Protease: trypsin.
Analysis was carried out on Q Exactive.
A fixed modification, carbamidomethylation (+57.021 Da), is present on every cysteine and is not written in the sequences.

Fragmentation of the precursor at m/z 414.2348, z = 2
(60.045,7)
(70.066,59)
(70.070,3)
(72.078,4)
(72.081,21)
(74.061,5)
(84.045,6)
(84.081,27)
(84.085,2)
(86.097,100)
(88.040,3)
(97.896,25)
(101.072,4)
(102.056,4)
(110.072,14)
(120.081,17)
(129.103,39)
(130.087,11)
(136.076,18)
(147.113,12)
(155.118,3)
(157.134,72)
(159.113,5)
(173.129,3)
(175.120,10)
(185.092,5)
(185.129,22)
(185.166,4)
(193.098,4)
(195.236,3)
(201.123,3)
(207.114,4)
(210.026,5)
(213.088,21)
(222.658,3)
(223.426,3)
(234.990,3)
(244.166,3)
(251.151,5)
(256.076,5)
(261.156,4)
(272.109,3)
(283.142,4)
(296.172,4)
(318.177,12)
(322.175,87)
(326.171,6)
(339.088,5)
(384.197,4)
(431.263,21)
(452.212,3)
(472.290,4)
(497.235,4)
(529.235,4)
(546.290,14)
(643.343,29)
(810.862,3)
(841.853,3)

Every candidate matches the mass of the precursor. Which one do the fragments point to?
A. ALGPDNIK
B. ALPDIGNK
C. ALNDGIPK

B

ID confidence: 0.99
What each peak is:
mz,ion
70.066,immonium P
84.081,immonium K-NH3
86.097,immonium L/I
88.040,immonium D
129.103,y_1-H2O+
130.087,y_1-NH3+
147.113,y_1+
157.134,a_2+
185.092,internal-PD-CO
185.129,b_2+
213.088,internal-PD
261.156,y_2+
318.177,y_3+
322.175,y_6++
326.171,internal-LPD
431.263,y_4+
497.235,internal-PDIGN
546.290,y_5+
643.343,y_6+